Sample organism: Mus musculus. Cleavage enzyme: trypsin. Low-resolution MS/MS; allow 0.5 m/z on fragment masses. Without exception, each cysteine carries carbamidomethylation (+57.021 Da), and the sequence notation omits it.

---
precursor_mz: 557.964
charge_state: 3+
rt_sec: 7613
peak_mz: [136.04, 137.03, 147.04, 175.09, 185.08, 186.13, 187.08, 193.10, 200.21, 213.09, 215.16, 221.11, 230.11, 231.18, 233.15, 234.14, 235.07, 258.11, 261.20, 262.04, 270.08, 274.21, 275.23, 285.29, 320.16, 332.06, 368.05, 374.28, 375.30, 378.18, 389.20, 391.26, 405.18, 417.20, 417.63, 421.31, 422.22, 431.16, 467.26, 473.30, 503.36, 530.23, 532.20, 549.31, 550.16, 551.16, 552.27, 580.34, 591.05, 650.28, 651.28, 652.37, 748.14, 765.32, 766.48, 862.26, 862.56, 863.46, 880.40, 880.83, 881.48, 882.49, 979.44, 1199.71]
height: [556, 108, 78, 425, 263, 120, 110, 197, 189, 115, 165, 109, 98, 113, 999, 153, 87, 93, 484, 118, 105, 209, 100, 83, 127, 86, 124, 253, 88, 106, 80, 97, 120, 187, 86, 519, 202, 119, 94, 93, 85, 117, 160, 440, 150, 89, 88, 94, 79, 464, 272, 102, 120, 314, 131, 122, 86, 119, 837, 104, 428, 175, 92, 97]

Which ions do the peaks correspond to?
175.09 is y1+ +R; 274.21 is y2+ +V; 421.31 is y3+ +F; 549.31 is y4+ +Q; 650.28 is y5+ +T; 765.32 is y6+ +D; 880.40 is y7+ +D; 979.44 is y8+ +V; 1199.71 is y10+ +GY; 261.20 is b2+ +FI; 374.28 is b3+ +I; 473.30 is b4+ +V; 530.23 is b5+ +G; 591.05 is y10-H2O++; 233.15 is a2+; 136.04 is immonium Y; 375.30 is b3+ iso1; 422.22 is y3+ iso1; 550.16 is y4+ iso1; 766.48 is y6+ iso1

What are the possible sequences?
FIIVGYVDDTQFVR
Chance of being right: 0.99
Alternatives: none

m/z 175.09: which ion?
m/z 175.09 corresponds to y1+, i.e. the last residue (R), charge 1+.

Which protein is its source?
H-2 class I histocompatibility antigen, Q10 alpha chain (H2-Q10, P01898), residues 46 to 59 (other genes whose proteins hold it: 7).